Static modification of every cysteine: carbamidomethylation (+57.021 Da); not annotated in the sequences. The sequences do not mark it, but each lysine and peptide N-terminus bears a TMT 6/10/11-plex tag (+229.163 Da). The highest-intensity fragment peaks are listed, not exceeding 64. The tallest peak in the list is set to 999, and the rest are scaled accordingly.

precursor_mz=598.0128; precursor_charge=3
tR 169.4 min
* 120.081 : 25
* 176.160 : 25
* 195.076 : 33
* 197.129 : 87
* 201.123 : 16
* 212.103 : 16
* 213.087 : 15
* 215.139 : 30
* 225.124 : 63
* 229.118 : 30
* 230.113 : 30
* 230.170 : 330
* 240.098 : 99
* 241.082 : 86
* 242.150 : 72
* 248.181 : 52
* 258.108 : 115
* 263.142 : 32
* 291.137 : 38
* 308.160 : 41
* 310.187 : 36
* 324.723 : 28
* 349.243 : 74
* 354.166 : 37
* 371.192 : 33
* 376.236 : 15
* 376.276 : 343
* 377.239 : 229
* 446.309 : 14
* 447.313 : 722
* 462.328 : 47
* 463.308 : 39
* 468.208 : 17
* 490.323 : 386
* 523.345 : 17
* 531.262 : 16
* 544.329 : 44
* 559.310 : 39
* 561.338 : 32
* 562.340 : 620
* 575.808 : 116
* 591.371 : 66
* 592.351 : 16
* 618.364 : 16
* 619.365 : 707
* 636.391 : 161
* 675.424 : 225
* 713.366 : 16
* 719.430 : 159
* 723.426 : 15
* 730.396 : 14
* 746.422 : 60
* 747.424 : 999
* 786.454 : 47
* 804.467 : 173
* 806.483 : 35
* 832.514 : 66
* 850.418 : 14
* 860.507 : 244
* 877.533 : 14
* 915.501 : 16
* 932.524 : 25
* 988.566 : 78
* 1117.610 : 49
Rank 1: FLEQLQELDAK (high, 99%)
Elemental formula: C76[13C]8H136N16[15N]2O24 | Calculated monoisotopic mass: 1791.0184 Da | Bonds covered: 10 of 10 | Taxon: Homo sapiens | Precursor neutral mass: 1791.017 Da
Labelled peaks:
* 120.081 : 25 <F immonium>
* 176.160 : 25 <none>
* 195.076 : 33 <none>
* 197.129 : 87 <none>
* 201.123 : 16 <int. LD-CO>
* 212.103 : 16 <none>
* 213.087 : 15 <none>
* 215.139 : 30 <none>
* 225.124 : 63 <none>
* 229.118 : 30 <int. LD>
* 230.113 : 30 <int. EQ-CO>
* 230.170 : 330 <whole tag>
* 240.098 : 99 <int. EQ-H2O>
* 241.082 : 86 <none>
* 242.150 : 72 <int. QL>
* 248.181 : 52 <none>
* 258.108 : 115 <int. EQ>
* 263.142 : 32 <none>
* 291.137 : 38 <none>
* 308.160 : 41 <none>
* 310.187 : 36 <none>
* 324.723 : 28 <none>
* 349.243 : 74 <a1>
* 354.166 : 37 <none>
* 371.192 : 33 <int. LEQ>
* 376.236 : 15 <none>
* 376.276 : 343 <y1>
* 377.239 : 229 <b1>
* 446.309 : 14 <none>
* 447.313 : 722 <y2>
* 462.328 : 47 <a2>
* 463.308 : 39 <none>
* 468.208 : 17 <none>
* 490.323 : 386 <b2>
* 523.345 : 17 <none>
* 531.262 : 16 <none>
* 544.329 : 44 <y3-H2O>
* 559.310 : 39 <none>
* 561.338 : 32 <none>
* 562.340 : 620 <y3>
* 575.808 : 116 <none>
* 591.371 : 66 <a3>
* 592.351 : 16 <none>
* 618.364 : 16 <none>
* 619.365 : 707 <b3>
* 636.391 : 161 <none>
* 675.424 : 225 <y4>
* 713.366 : 16 <none>
* 719.430 : 159 <a4>
* 723.426 : 15 <none>
* 730.396 : 14 <b4-NH3>
* 746.422 : 60 <none>
* 747.424 : 999 <b4>
* 786.454 : 47 <y5-H2O>
* 804.467 : 173 <y5>
* 806.483 : 35 <none>
* 832.514 : 66 <a5>
* 850.418 : 14 <none>
* 860.507 : 244 <b5>
* 877.533 : 14 <none>
* 915.501 : 16 <y6-NH3>
* 932.524 : 25 <y6>
* 988.566 : 78 <b6>
* 1117.610 : 49 <b7>

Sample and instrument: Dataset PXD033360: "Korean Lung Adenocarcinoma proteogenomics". organism=Homo sapiens. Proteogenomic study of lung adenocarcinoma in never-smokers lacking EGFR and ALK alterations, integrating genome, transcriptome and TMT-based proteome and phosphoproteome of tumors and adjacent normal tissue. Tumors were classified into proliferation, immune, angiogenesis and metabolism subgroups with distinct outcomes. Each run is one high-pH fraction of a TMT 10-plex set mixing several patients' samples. The sample: material: lung tissue; clinical group: never-smoker lung adenocarcinoma without EGFR or ALK alteration; extract: tryptic peptides, high-pH reversed-phase fraction, global proteome; fraction: 22. Protease used: trypsin. Instrument: Q Exactive; fragmentation: HCD.